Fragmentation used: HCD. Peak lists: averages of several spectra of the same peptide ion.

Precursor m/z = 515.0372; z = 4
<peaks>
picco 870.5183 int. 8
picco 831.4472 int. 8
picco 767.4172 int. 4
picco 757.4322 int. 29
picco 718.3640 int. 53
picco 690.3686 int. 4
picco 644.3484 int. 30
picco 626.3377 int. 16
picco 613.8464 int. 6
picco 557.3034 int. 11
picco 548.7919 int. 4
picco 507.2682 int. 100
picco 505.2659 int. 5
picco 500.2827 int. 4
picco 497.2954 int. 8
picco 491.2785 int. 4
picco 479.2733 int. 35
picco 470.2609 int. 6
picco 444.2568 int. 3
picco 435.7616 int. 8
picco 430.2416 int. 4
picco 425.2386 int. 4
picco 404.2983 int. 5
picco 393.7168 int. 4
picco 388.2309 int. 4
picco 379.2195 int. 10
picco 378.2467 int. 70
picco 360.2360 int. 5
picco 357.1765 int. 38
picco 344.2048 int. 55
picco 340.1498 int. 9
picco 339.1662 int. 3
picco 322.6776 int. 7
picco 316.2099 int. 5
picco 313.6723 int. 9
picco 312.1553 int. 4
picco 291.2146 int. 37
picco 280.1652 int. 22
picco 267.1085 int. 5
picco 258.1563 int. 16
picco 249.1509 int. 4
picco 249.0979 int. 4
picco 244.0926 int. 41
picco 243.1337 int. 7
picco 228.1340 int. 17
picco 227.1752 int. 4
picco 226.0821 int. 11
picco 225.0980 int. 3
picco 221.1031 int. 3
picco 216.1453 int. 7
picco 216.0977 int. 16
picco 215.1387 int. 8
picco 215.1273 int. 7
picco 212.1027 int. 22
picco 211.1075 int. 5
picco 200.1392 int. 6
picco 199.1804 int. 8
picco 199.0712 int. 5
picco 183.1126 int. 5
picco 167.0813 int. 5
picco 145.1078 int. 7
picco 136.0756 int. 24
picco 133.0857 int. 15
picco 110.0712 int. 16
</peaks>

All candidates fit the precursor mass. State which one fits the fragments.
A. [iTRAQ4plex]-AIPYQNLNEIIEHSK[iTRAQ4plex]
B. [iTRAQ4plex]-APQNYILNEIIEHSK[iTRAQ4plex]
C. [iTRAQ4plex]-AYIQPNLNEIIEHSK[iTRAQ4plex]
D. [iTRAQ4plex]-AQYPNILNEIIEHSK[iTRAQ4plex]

D, peptide [iTRAQ4plex]-AQYPNILNEIIEHSK[iTRAQ4plex]. Matched ions (b and y): 14 for A, 15 for B, 14 for C and 17 for D.

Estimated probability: 0.99
Fragment annotation:
- immonium H, 110.0712
- immonium Y, 136.0756
- cleaved tag, 145.1078
- internal-IL-CO, 199.1804
- internal-NI-CO, 200.1392
- internal-PN, 212.1027
- internal-EI-CO, 215.1387
- internal-NE-CO, 216.0977
- b1, 216.1453
- internal-HS, 225.0980
- internal-NE-H2O, 226.0821
- internal-IL, 227.1752
- internal-NI, 228.1340
- internal-EI, 243.1337
- internal-NE, 244.0926
- internal-EH-H2O, 249.0979
- y3-H2O^2, 249.1509
- y3^2, 258.1563
- internal-EH, 267.1085
- y1, 291.2146
- y4-H2O^2, 313.6723
- a2, 316.2099
- y4^2, 322.6776
- internal-LNE-H2O, 339.1662
- b2, 344.2048
- internal-LNE, 357.1765
- y2-H2O, 360.2360
- y2, 378.2467
- y5^2, 379.2195
- y6^2, 435.7616
- internal-ILNE, 470.2609
- a3, 479.2733
- y7-H2O^2, 491.2785
- y3-H2O, 497.2954
- y7^2, 500.2827
- b3, 507.2682
- y8-NH3^2, 548.7919
- y8^2, 557.3034
- y9^2, 613.8464
- y4-H2O, 626.3377
- y4, 644.3484
- a5, 690.3686
- b5, 718.3640
- y5, 757.4322
- y12-NH3^2, 767.4172
- b6, 831.4472
- y6, 870.5183